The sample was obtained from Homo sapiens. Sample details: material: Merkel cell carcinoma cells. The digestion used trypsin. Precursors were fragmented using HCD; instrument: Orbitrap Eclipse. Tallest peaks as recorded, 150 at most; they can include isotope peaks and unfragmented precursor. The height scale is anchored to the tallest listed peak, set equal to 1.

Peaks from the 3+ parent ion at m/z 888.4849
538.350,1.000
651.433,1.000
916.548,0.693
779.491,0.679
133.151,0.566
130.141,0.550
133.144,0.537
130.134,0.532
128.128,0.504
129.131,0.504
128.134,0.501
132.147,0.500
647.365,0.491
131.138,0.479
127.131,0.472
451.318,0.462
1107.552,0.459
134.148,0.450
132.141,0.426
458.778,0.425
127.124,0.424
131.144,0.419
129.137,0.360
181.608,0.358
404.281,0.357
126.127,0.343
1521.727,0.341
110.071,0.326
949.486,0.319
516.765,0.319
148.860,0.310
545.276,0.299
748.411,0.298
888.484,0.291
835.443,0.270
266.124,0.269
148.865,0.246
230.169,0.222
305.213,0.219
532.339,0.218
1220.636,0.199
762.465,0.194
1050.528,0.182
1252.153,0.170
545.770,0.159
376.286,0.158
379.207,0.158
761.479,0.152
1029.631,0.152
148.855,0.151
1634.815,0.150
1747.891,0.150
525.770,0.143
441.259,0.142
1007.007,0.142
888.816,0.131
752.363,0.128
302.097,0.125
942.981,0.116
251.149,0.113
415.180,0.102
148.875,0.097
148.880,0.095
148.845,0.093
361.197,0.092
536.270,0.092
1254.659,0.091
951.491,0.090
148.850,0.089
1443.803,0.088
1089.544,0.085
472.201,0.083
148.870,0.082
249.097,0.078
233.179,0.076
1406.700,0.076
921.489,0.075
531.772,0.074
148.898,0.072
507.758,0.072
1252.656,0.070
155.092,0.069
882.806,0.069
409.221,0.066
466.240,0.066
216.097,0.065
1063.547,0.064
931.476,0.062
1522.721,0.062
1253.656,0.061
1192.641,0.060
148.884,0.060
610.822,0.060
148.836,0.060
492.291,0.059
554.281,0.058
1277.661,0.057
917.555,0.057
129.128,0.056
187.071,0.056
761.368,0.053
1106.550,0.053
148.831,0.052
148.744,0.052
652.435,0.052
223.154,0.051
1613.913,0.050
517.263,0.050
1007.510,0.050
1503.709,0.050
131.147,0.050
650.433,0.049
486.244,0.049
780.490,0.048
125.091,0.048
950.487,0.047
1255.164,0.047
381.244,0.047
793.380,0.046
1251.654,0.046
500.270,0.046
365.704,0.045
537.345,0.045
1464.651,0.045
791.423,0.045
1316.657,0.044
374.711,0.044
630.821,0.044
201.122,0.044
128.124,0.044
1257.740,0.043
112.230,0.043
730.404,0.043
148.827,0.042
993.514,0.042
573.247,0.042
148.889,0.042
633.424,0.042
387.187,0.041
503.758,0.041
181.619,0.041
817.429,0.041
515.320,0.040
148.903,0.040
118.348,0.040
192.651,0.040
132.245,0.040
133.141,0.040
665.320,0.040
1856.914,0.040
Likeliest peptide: (+304.21)-VQDTSNTGLGEDIIHQLSK(+304.21) 0.99
Molecular formula: C102[13C]14H193N27[15N]4O39
Mass error: -3.5 ppm
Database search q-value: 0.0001
Protein: WD repeat-containing protein 75 (WDR75, Q8IWA0)
Residues: 792-810
Taxon: Homo sapiens
Measured neutral mass: 2662.433 Da
Peak annotations: 451.32: y1 | 538.35: y2 | 651.43: y3 | 779.49: y4 | 916.55: y5 | 458.78: y5^2+ | 1029.63: y6 | 515.32: y6^2+ | 1257.74: y8 | 1443.80: y10 | 1613.91: y12 | 404.28: b1 | 532.34: b2 | 647.37: b3 | 748.41: b4 | 835.44: b5 | 949.49: b6 | 1050.53: b7 | 1107.55: b8 | 1220.64: b9 | 1277.66: b10 | 1406.70: b11 | 1521.73: b12 | 1634.82: b13 | 1747.89: b14 | 942.98: b15^2+ | 1007.01: b16^2+ | 1063.55: b17^2+ | 633.42: y3-H2O | 761.48: y4-H2O | 762.47: y4-NH3 | 381.24: y4-H2O^2+ | 730.40: b4-H2O | 817.43: b5-H2O | 931.48: b6-H2O | 1089.54: b8-H2O | 1503.71: b12-H2O | 376.29: a1 | 921.49: a6 | 1192.64: a9 | 882.81: p-NH3^3+ | 888.48: p^3+ | 187.07: internal GE | 201.12: internal LS | 216.10: internal NT | 223.15: internal IH-CO | 251.15: internal IH | 266.12: internal HQ | 302.10: internal GED | 379.21: internal IHQ | 415.18: internal LGED | 466.24: internal HQLS | 492.29: internal IIHQ | 110.07: H immonium | 305.21: whole tag | 126.13: reporter ion | 127.12: reporter ion | 127.13: reporter ion | 128.12: reporter ion | 128.13: reporter ion | 128.13: reporter ion | 129.13: reporter ion | 129.13: reporter ion | 129.14: reporter ion | 130.13: reporter ion | 130.14: reporter ion | 131.14: reporter ion | 131.14: reporter ion | 131.15: reporter ion | 132.14: reporter ion | 132.15: reporter ion | 133.14: reporter ion | 133.14: reporter ion | 133.15: reporter ion | 134.15: reporter ion | 652.44: y3 isotope | 780.49: y4 isotope | 888.82: p^3+ isotope | 917.56: y5 isotope | 950.49: b6 isotope | 1007.51: b16^2+ isotope | 1522.72: b12 isotope